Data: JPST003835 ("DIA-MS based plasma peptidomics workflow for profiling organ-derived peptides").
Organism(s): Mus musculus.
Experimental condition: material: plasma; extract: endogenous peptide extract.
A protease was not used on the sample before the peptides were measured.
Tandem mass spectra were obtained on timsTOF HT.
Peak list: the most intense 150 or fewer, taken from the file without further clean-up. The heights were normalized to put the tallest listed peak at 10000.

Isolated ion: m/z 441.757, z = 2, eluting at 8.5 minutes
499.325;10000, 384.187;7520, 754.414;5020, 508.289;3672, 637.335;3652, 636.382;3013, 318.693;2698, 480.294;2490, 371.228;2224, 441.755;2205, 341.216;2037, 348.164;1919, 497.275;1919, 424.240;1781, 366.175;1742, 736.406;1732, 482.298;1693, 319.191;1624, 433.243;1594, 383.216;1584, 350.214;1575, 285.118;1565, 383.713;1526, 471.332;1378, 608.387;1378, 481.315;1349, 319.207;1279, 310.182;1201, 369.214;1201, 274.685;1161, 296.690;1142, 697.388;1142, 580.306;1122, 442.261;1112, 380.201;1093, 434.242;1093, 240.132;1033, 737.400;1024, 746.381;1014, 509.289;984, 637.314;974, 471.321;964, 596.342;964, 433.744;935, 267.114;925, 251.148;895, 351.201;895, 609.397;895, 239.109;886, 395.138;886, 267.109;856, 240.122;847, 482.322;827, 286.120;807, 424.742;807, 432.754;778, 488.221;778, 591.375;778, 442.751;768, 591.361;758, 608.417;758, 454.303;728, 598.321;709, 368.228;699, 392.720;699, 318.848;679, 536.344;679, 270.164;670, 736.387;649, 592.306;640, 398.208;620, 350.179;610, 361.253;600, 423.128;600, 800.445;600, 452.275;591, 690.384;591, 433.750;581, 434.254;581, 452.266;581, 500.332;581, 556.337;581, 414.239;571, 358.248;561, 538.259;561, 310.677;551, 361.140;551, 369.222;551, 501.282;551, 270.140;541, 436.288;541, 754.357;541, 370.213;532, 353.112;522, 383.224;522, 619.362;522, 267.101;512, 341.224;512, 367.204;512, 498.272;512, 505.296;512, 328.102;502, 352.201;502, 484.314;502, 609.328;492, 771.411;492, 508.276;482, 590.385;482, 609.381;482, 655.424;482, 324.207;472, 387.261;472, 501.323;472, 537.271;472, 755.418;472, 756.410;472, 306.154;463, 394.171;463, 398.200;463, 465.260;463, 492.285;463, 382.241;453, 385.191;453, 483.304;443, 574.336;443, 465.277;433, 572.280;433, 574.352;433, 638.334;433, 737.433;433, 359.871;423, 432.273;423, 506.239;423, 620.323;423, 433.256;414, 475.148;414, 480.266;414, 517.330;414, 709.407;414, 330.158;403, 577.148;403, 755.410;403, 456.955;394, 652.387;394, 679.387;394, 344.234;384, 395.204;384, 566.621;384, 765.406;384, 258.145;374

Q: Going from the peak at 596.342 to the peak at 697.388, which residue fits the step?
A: The residue mass of threonine (T) is 101.048, which matches the gap of 101.046.

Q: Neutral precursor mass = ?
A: The value is 881.499 Da, the product of (m/z − 1.00728) and 2.

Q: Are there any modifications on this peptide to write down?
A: No, nothing to report.

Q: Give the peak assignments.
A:
ion	m/z
y3	384.187
y4	497.275
y5	596.342
y6	697.388
y7	754.414
b5	499.325
b6	636.382
b6 2+	318.693
b7 2+	383.216
y3-H2O	366.175
y4-H2O 2+	240.132
y6-H2O	679.387
y7-H2O	736.406
b4-H2O	368.228
b4-NH3	369.214
b5-H2O	481.315
b5-NH3	482.298
b6-NH3	619.362
b6-NH3 2+	310.182
a5	471.332
a6	608.387
p-H2O 2+	432.754
p-NH3 2+	433.243
p 2+	441.755
GTV internal	258.145
HE internal	267.109
GTVI internal	371.228
b6 2+ isotope	319.191
y3 isotope	385.191
p-H2O 2+ isotope	433.256
p-NH3 2+ isotope	433.744
p 2+ isotope	442.261
b5-H2O isotope	482.322
b5-NH3 isotope	483.304
b5 isotope	500.332
y7 isotope	755.418

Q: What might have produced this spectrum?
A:
- KGTVIHEV [99%]

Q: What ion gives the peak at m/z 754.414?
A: m/z 754.414: y7, the last 7 residues (GTVIHEV), charge 1+.